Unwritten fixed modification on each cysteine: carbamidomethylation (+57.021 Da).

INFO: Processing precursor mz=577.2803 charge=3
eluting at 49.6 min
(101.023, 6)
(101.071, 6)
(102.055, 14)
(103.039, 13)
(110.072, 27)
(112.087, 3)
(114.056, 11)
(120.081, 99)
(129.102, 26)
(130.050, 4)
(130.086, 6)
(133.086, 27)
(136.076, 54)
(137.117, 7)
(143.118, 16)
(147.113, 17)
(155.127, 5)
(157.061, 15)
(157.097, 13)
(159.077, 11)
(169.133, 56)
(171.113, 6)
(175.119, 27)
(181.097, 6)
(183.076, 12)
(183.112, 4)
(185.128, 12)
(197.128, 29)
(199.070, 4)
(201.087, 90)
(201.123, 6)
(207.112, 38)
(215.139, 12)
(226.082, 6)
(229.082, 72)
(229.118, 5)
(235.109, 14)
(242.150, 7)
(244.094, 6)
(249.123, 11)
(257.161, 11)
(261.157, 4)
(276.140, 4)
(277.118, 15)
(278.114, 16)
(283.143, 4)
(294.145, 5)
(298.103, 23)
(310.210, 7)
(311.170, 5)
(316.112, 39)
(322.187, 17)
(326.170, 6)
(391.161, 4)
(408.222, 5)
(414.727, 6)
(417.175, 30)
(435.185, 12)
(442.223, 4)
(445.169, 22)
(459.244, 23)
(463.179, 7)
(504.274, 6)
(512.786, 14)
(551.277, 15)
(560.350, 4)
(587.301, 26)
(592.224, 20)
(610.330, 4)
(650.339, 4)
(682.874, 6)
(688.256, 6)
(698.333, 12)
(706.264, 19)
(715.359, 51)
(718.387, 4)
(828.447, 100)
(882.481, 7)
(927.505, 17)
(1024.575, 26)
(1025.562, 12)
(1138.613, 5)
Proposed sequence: (+26.02)-SDSFENPVLQQHFR
Conf.: fairly confident
Alternatives: nothing close
Mass error: -1.7 ppm
Bonds covered: 13 of 13
Protein: X-ray repair cross-complementing protein 6 (XRCC6, P12956)
Protein positions: 475-488
Precursor neutral mass: 1728.819 Da
Order not shown by the fragments: none
Peak labels:
imm Q	101.071
imm E	102.055
imm H	110.072
imm R-NH3	112.087
b1+	114.056
imm F	120.081
internal PV-CO	169.133
y1+	175.119
internal PV	197.128
a2+	201.087
internal SF-CO	207.112
internal EN-H2O	226.082
b2+	229.082
internal SF	235.109
internal LQ	242.150
internal EN	244.094
internal FE-CO	249.123
internal FE	277.118
b3-H2O+	298.103
internal PVL	310.210
internal NPV	311.170
b3+	316.112
y2+	322.187
internal FEN	391.161
y6++	414.727
a4+	435.185
y3-NH3+	442.223
b4-H2O+	445.169
y3+	459.244
b4+	463.179
y8-NH3++	504.274
y8++	512.786
y4+	587.301
b5+	592.224
b6-H2O+	688.256
y5-NH3+	698.333
b6+	706.264
y5+	715.359
y6+	828.447
y7+	927.505
y8+	1024.575
y9+	1138.613

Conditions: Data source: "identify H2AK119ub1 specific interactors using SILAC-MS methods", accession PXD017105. Source organism: Homo sapiens. Sample details: strain: HEK293T; material: nuclear extract pull-down; extract: mononucleosome pull-down, in-gel digest; bait: H2AK119ub1 mononucleosome and unmodified H2A mononucleosome mixed. The digesting enzyme was trypsin. How were the spectra acquired? On Q Exactive, using HCD.